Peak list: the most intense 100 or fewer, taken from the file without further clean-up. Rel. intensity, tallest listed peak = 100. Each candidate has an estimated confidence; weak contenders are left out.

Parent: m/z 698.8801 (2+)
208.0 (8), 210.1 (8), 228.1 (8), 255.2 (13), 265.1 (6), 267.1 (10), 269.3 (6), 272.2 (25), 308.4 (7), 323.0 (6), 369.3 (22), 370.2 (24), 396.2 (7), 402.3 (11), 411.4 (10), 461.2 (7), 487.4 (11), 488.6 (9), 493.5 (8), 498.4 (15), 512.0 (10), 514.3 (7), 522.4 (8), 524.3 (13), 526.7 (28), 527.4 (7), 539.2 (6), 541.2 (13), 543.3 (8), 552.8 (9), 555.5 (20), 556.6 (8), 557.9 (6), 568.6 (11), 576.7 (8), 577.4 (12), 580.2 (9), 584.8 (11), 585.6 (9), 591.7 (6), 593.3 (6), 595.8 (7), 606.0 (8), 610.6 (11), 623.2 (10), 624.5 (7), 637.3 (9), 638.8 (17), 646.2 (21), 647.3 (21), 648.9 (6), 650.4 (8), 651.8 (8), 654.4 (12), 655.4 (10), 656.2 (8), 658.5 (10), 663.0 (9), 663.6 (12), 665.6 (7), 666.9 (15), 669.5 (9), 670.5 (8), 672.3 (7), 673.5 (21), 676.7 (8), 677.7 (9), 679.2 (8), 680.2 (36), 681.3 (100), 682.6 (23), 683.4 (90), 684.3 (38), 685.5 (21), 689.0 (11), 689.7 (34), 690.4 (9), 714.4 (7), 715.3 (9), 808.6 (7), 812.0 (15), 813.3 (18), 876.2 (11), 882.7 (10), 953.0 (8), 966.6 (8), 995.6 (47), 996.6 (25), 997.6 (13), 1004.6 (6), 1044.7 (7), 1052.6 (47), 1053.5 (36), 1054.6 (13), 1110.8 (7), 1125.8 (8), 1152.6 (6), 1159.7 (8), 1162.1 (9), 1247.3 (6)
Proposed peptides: {"[+57.0215]-TSVGPSKPVSQPR": "70%"}
Measured neutral mass: 1395.746 Da
Annotated peaks: [(683.4, "y6+"), (995.6, "y9+"), (1052.6, "y10+"), (684.3, "y6+ 13C"), (1053.5, "y10+ 13C"), (689.7, "parent-H2O++"), (996.6, "y9+ 13C"), (272.2, "y2+"), (498.4, "y9++"), (487.4, "y4+"), (402.3, "b4+"), (228.1, "b2-H2O+"), (714.4, "b7+")]

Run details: Organism(s): Mus musculus. The enzyme used for digestion was trypsin. Instrument used: LTQ Orbitrap. MS2 resolution: low (0.5 m/z tolerance).